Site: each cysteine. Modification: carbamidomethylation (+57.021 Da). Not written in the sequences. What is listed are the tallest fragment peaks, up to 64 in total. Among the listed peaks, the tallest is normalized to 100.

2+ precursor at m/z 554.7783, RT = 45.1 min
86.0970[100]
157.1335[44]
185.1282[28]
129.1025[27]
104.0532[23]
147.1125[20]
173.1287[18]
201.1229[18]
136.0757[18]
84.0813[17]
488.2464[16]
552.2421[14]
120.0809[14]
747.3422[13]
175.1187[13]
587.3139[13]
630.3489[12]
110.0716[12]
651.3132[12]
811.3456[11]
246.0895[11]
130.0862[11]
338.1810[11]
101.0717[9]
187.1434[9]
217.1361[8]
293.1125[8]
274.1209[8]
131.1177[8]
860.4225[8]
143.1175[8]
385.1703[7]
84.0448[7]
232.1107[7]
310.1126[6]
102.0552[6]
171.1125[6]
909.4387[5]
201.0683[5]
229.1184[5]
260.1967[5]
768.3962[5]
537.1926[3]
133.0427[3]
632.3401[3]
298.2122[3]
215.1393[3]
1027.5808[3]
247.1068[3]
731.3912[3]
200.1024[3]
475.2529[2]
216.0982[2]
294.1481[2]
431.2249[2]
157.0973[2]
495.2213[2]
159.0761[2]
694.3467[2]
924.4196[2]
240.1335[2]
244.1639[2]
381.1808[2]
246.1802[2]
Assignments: 147.11 = y1 +K, 294.15 = y2 +M[Oxidation], 381.18 = y3 +S, 495.22 = y5 +GG, 552.24 = y6 +G, 651.31 = y7 +V, 811.35 = y8 +C, 924.42 = y9 +I, 185.13 = b2 +AI, 298.21 = b3 +I, 129.10 = y1-H2O, 130.09 = y1-NH3, 431.22 = y5-CH4SO, 488.25 = y6-CH4SO, 587.31 = y7-CH4SO, 747.34 = y8-CH4SO, 860.42 = y9-CH4SO, 157.13 = a2, 157.10 = internal-VG, 274.12 = internal-IC, 84.08 = K-NH3 immonium, 86.10 = L/I immonium, 104.05 = M immonium, 133.04 = C(cam) immonium
Possible sequences:
* AIICVGGGSM[Oxidation]K: confident, 99%
Modified residues: oxidation on M10; Formula: C45H81N13O15S2; Error: +0.4 ppm; Share of listed intensity explained: 58%; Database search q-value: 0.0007; Neutral mass: 1107.542 Da; Stretches of unproven order: A1-I2

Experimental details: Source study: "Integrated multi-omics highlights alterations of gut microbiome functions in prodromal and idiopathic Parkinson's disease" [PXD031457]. The sample: organism: human gut metagenome; material: feces. Peptides were generated by digestion with trypsin. Instrument used: Q Exactive HF.